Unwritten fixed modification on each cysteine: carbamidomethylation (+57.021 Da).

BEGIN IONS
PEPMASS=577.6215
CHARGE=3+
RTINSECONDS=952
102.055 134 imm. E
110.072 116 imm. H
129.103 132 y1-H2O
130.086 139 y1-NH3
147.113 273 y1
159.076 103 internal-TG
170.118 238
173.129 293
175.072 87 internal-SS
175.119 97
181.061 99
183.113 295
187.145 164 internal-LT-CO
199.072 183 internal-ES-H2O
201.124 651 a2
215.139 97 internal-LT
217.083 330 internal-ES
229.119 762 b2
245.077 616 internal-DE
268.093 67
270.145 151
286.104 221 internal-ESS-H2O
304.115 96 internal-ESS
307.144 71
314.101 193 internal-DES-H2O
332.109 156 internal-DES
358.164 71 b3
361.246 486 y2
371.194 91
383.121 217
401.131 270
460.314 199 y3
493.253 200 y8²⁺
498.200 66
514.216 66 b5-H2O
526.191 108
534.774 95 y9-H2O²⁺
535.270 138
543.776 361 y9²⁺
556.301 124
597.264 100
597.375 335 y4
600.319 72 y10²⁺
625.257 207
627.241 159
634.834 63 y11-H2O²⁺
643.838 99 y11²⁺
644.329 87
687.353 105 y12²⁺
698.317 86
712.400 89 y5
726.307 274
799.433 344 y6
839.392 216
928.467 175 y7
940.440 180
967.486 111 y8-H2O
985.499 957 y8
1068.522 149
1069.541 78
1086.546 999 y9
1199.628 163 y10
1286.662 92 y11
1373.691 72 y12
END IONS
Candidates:
  IDESSLTGESDHVK[hydroxyisobutyryl]K 90%
Modified residues: hydroxyisobutyrylation on K14; Molecular formula: C72H119N19O30; Monoisotopic mass: 1729.8370 Da; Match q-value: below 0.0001

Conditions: The sample is from Mus musculus. Brain tissue lysed in 8 M urea, reduced, alkylated, trypsin digested; lactylpeptides enriched with pan anti-lactyllysine antibody beads; nanoLC (EASY-nLC 1000, 15 cm C18) on Q Exactive Plus, DDA top 12. enzyme=trypsin. MS instrument: Q Exactive Plus | fragmentation: HCD.